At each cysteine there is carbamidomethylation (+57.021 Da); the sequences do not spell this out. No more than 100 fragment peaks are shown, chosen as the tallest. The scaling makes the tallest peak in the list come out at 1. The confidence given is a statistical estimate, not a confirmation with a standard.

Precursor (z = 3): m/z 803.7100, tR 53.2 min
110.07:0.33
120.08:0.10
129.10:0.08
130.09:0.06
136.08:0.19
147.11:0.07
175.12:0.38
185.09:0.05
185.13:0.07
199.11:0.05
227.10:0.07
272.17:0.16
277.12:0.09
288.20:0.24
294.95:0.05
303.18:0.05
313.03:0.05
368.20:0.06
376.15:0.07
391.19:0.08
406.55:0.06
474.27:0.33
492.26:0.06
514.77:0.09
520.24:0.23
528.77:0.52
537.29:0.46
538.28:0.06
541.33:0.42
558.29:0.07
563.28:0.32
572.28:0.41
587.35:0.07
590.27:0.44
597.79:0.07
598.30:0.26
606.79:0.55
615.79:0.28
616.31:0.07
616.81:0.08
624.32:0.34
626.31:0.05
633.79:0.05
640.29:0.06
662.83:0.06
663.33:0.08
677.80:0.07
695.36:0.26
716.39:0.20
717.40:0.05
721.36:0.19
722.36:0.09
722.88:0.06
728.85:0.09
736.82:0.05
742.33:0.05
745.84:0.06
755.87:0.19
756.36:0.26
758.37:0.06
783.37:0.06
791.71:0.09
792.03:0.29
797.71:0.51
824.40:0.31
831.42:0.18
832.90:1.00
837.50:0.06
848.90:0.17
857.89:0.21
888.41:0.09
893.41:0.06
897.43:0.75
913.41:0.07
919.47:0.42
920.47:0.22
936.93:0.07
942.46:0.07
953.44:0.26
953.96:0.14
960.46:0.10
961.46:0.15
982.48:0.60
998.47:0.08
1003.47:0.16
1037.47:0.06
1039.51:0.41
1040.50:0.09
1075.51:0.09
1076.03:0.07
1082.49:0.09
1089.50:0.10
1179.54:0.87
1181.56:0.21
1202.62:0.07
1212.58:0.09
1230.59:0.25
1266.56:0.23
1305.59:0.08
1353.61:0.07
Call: [Acetyl]-MLFRLSEHSSPEEEASPHQR, 99%
Mass error: -4.0 ppm | Bonds covered: 12 of 19 | Source protein: Protein phosphatase 1 regulatory subunit 1B (PPP1R1B, Q9UD71) | Protein positions: 37-56 | Protein's organism: Homo sapiens | Measured neutral mass: 2408.108 Da
Explained peaks: Imm-H (110.07) | Imm-F (120.08) | y1 (175.12) | internal SP (185.09) | internal PE-CO (199.11) | internal PE (227.10) | y2 (303.18) | b8++ (528.77) | y4 (537.29) | b9-H2O++ (563.28) | b9++ (572.28) | y10++ (590.27) | b10-H2O++ (606.79) | b10++ (615.79) | y5 (624.32) | y11++ (633.79) | y6 (695.36) | b12++ (728.85) | y13-H2O++ (736.82) | y13++ (745.84) | parent-H2O+++ (797.71) | y7 (824.40) | b14-H2O++ (848.90) | b14++ (857.89) | b15++ (893.41) | b7 (919.47) | b16++ (936.93) | y8 (953.44) | b8-NH3 (1039.51) | y9 (1082.49) | y10 (1179.54) | b10-H2O (1212.58) | b10 (1230.59) | y11 (1266.56) | y12 (1353.61)

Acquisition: Organism of origin: Homo sapiens. Which fragmentation method? HCD.